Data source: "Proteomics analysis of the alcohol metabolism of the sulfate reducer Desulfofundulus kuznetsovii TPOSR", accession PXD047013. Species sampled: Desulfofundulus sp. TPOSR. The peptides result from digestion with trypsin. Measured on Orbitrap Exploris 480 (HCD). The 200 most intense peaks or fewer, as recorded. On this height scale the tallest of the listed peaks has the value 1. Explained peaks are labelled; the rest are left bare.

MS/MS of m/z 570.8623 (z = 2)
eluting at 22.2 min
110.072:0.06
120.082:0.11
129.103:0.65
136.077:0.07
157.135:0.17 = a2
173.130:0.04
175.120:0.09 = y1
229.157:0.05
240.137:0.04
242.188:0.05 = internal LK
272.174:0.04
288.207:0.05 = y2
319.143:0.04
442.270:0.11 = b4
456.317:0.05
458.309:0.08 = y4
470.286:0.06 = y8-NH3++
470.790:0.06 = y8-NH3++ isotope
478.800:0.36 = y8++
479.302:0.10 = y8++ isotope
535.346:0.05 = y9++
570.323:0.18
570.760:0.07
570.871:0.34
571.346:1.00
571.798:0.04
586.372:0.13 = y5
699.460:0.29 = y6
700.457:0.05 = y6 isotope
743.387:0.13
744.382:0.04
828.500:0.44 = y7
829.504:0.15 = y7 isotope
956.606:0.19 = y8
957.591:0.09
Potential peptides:
- ALKELQAVIR 0.99
Molecular formula: C51H93N15O14
Precursor error: +6.5 ppm
Explained intensity: 44%
Cleavages seen: 8 of 9
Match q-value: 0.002
Protein: CoB--CoM heterodisulfide reductase subunit C (SAMN02745219_00974, A0A1M6DMA6)
Protein positions: 158-167
Precursor neutral mass: 1139.710 Da
Order not fixed by the main ion series: A7-V8